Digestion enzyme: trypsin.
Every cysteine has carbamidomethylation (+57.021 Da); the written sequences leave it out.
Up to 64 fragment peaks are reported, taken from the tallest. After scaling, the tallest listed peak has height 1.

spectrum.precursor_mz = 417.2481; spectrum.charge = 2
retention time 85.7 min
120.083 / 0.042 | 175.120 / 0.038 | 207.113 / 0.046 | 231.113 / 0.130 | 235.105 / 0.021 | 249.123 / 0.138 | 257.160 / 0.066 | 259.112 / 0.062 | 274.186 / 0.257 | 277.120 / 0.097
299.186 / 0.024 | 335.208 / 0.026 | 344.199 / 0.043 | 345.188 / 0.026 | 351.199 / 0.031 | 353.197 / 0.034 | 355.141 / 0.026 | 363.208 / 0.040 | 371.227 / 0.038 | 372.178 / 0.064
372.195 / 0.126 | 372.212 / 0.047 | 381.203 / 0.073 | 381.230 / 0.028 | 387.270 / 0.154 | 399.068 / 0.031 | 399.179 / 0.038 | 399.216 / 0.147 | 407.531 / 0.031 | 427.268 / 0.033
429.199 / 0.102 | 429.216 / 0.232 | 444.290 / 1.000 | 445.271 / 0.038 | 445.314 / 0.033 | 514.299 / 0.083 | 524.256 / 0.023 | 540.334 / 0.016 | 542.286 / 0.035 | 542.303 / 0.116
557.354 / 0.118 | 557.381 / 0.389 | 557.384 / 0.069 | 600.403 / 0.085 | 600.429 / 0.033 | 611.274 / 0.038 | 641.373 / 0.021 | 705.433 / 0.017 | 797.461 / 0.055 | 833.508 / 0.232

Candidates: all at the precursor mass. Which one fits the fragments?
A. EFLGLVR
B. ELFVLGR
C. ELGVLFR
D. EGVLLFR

The answer is EFLGLVR, option A. In terms of matched b and y ions, the counts are 6 for A, 2 for B, 2 for C and 2 for D.

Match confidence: 0.99
Fragment ions: 120.083 is imm. F | 175.120 is y1 | 249.123 is a2 | 257.160 is y2-NH3 | 259.112 is b2-H2O | 274.186 is y2 | 277.120 is b2 | 372.195 is b3-H2O | 387.270 is y3 | 427.268 is y4-NH3 | 429.216 is b4-H2O | 444.290 is y4 | 542.303 is b5-H2O | 557.381 is y5 | 641.373 is b6-H2O